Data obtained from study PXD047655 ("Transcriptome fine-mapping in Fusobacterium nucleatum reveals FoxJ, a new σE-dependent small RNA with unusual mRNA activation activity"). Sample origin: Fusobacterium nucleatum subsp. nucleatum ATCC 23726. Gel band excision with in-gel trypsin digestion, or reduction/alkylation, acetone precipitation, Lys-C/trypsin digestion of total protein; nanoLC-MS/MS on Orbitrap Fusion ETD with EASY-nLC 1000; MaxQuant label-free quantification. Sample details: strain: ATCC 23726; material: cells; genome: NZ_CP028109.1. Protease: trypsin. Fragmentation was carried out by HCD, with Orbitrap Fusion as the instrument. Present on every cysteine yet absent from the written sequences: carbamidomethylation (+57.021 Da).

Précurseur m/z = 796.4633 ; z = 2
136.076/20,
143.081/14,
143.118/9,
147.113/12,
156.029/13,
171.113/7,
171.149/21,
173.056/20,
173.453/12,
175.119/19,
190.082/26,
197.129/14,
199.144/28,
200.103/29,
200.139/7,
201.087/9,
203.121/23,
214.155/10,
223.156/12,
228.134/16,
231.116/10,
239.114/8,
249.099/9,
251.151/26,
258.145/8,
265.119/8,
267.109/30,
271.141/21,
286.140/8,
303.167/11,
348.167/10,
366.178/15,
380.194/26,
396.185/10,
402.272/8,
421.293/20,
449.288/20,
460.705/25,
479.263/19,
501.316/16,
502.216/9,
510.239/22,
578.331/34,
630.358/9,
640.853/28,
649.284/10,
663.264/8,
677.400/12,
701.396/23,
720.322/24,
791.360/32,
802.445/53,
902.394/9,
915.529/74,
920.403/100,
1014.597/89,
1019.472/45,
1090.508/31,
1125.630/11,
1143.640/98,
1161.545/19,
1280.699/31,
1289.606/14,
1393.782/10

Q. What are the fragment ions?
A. 175.119 y1 | 501.316 y5 | 630.358 y6 | 701.396 y7 | 802.445 y8 | 915.529 y9 | 1014.597 y10 | 1143.640 y11 | 1280.699 y12 | 640.853 y12²⁺ | 1393.782 y13 | 199.144 b2 | 449.288 b4 | 578.331 b5 | 677.400 b6 | 1125.630 y11-H2O | 171.149 a2 | 421.293 a4 | 143.081 int(AA) | 201.087 int(AE) | 223.156 int(LH-CO) | 239.114 int(HE-CO) | 249.099 int(HE-H2O) | 251.151 int(LH) | 267.109 int(HE) | 348.167 int(HEV-H2O) | 366.178 int(HEV) | 380.194 int(LHE) | 479.263 int(VLHE)

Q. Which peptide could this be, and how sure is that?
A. VVLHEVLTAELAAAR (99%)
Likely interfering peptide: KEEDFAAEVAAQING, charge 2, m/z 796.39; its peaks: 190.082 y2 | 258.145 b2 | 303.167 y3 | 502.216 b4 | 649.284 b5 | 720.322 b6 | 791.360 b7 | 920.403 b8 | 1019.472 b9 | 1090.508 b10 | 1161.545 b11 | 1289.606 b12